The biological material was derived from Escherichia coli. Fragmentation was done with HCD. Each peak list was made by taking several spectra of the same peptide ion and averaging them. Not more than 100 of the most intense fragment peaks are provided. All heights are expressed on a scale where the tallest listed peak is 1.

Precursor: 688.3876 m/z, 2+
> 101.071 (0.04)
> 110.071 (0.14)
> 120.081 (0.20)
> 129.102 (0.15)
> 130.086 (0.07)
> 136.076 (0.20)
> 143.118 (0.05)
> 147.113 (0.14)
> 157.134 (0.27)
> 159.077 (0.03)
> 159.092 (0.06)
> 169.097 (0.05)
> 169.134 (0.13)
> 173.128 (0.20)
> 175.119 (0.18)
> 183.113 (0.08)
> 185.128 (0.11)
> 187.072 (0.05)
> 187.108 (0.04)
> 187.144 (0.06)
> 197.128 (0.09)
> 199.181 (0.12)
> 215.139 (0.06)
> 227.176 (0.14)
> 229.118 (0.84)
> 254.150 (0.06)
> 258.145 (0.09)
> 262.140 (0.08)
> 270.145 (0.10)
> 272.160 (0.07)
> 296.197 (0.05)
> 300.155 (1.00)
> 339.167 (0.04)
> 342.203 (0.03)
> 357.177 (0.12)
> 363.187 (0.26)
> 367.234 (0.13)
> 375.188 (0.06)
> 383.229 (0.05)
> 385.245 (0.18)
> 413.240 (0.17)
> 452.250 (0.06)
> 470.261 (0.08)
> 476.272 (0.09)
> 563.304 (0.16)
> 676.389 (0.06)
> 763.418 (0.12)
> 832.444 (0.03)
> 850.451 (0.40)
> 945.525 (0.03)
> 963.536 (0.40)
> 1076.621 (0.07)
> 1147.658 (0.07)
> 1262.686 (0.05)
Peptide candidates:
  IDAIISSLSITDK 0.99
Calculated monoisotopic mass: 1374.7606 Da | Cleavages seen: 12 of 12 | Protein's organism: Escherichia coli
Explained peaks: 129.102 [y_1-H2O]; 130.086 [y_1-NH3]; 147.113 [y_1]; 157.134 [int. AI-CO]; 159.077 [int. DA-CO]; 185.128 [int. AI]; 187.072 [int. DA]; 187.144 [int. IT-CO]; 197.128 [int. IT-H2O]; 199.181 [int. II-CO]; 215.139 [int. IT]; 227.176 [int. II]; 229.118 [b_2]; 262.140 [y_2]; 272.160 [a_3]; 300.155 [b_3]; 363.187 [y_3]; 375.188 [int. SSLS]; 385.245 [a_4]; 413.240 [b_4]; 476.272 [y_4]; 563.304 [y_5]; 676.389 [y_6]; 763.418 [y_7]; 832.444 [y_8-H2O]; 850.451 [y_8]; 945.525 [y_9-H2O]; 963.536 [y_9]; 1076.621 [y_10]; 1147.658 [y_11]; 1262.686 [y_12]